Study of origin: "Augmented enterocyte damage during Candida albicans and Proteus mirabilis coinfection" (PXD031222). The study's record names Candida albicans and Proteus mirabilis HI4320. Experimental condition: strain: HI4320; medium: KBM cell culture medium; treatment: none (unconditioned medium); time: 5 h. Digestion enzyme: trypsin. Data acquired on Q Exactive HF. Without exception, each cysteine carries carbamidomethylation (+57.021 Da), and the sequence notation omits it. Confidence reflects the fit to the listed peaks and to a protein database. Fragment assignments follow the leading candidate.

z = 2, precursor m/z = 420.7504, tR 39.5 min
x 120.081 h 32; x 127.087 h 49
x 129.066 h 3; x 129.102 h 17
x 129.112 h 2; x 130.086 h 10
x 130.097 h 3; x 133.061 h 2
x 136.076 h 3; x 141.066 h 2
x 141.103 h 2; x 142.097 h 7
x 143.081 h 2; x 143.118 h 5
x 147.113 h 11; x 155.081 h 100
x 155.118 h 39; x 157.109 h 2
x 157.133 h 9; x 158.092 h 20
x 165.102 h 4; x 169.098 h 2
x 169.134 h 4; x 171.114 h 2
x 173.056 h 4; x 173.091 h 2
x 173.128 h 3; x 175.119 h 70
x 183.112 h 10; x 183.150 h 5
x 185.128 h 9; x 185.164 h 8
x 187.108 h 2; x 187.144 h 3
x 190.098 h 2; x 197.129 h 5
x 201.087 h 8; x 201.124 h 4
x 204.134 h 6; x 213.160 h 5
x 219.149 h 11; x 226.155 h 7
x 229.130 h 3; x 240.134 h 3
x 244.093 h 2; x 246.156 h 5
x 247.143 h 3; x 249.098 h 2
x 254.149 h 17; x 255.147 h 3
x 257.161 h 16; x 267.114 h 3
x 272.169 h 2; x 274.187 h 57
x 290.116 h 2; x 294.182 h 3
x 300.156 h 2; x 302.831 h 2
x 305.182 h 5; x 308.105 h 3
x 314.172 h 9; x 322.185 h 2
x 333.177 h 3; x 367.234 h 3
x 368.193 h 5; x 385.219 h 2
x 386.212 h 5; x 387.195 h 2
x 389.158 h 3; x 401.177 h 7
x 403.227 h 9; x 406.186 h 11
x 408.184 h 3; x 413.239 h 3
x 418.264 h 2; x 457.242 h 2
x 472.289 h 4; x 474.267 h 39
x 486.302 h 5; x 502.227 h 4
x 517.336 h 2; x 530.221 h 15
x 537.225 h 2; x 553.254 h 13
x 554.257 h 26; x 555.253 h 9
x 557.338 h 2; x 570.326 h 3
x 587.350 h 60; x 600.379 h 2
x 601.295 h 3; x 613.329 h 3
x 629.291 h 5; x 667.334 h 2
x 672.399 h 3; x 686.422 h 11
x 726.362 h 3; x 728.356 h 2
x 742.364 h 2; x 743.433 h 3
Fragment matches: 175.119 -> y_1 +R; 274.187 -> y_2 +V; 403.227 -> y_3 +E; 474.267 -> y_4 +A; 587.350 -> y_5 +L; 294.182 -> y_5 2+; 686.422 -> y_6 +V; 743.433 -> y_7 +G; 155.081 -> b_2 +[Delta:H(2)C(2)]-AG; 254.149 -> b_3 +V; 367.234 -> b_4 +L; 157.109 -> y_1-H2O; 158.092 -> y_1-NH3; 257.161 -> y_2-NH3; 385.219 -> y_3-H2O; 457.242 -> y_4-NH3; 570.326 -> y_5-NH3; 127.087 -> a_2; 226.155 -> a_3; 157.133 -> internal LA-CO; 173.091 -> internal AE-CO; 185.128 -> internal LA; 185.164 -> internal VL-CO; 201.087 -> internal AE; 213.160 -> internal VL; 300.156 -> internal AEV; 314.172 -> internal LAE; 413.239 -> internal VLAE; 129.112 -> Imm-R
Interpretation: [Delta:H(2)C(2)]-AGVLAEVR
Certainty: good
Calculated monoisotopic mass: 839.4865 Da
Error: -0.3 ppm
Source protein: Small ribosomal subunit protein bS21 (rpsU, B4EW58)
Protein positions: 26-33
Taxon: Proteus mirabilis
Neutral mass: 839.486 Da